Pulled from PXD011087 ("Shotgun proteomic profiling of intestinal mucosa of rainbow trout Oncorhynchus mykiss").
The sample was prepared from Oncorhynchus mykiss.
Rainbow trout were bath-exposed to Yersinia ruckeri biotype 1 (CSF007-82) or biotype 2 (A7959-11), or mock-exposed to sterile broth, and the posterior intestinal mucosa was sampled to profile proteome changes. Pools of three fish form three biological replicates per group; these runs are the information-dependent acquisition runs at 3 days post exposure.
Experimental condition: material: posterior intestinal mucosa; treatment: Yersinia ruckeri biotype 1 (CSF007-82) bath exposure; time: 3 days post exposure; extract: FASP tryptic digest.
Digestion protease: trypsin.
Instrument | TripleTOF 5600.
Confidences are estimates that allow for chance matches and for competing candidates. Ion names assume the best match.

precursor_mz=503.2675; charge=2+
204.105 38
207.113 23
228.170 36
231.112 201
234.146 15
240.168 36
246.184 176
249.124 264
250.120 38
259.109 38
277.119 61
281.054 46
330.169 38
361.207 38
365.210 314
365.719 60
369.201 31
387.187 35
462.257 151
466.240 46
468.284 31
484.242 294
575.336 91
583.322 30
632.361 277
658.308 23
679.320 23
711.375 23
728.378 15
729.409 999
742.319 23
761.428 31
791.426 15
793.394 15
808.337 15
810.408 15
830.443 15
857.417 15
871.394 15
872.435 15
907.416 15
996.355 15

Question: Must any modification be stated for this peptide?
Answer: No modifications to list.

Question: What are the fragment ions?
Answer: 246.18 is y2 +VK; 361.21 is y3 +D; 462.26 is y4 +T; 575.34 is y5 +L; 632.36 is y6 +G; 729.41 is y7 +P; 365.21 is y7²⁺; 277.12 is b2 +EF; 228.17 is y2-H2O; 259.11 is b2-H2O; 249.12 is a2; 387.19 is internal GLTD; 484.24 is internal PGLTD

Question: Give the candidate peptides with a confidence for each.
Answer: EFPGLTDVK, probability 99%